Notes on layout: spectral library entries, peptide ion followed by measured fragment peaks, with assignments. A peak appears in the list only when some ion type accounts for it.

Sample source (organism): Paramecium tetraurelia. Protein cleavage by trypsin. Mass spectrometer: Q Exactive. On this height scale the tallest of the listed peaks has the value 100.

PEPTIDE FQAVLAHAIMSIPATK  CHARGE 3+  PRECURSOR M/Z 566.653
104.054: 5 Imm-M
110.072: 22 Imm-H
120.082: 100 Imm-F
129.102: 17 y1-H2O
147.113: 8 y1
171.113: 5 int AV
209.104: 8 int AH
248.158: 13 y2
259.108: 8 b2-NH3
270.145: 6 int PAT
276.135: 20 b2
284.197: 4 int AVL
322.189: 4 int LAH
416.251: 47 y4
534.798: 14 y10++
616.365: 5 y6
711.910: 11 y14++
747.405: 12 y7
767.426: 5 b7
860.491: 11 y8
931.529: 12 y9
1068.584: 6 y10
Certainty: confident, 99%

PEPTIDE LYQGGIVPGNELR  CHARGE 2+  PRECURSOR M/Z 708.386
101.072: 14 Imm-Q
136.076: 29 Imm-Y
175.119: 7 y1
186.087: 2 int QG
228.135: 5 int GGI
249.160: 23 a2
277.156: 6 b2
288.200: 5 y2
327.202: 3 int GGIV
343.185: 4 y6++
356.193: 6 int QGGI
519.255: 4 b5
561.307: 11 y11-H2O++
588.304: 6 y5
668.335: 5 y6-NH3
685.362: 100 y6
784.432: 36 y7
897.515: 10 y8
954.529: 16 y9
1011.558: 61 y10
1122.580: 8 y11-NH3
1139.614: 14 y11
Certainty: confident, 99%

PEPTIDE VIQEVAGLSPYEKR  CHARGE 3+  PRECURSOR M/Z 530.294
136.077: 18 Imm-Y
175.119: 33 y1
185.165: 100 a2
213.158: 30 b2
303.214: 22 y2
346.691: 29 y5++
510.777: 34 y9++
679.851: 53 y12-H2O++
692.370: 77 y5
779.404: 82 y6
949.511: 62 y8
1020.556: 59 y9
1119.620: 32 y10
Certainty: confident, 99%

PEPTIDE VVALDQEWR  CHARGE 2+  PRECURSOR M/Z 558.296
171.147: 67 a2
175.120: 8 y1
185.129: 2 int AL
199.147: 35 b2
270.182: 6 b3
361.198: 15 y2
601.273: 3 y4-NH3
618.298: 28 y4
733.325: 33 y5
846.411: 27 y6
917.448: 100 y7
1016.518: 7 y8
Certainty: confident, 99%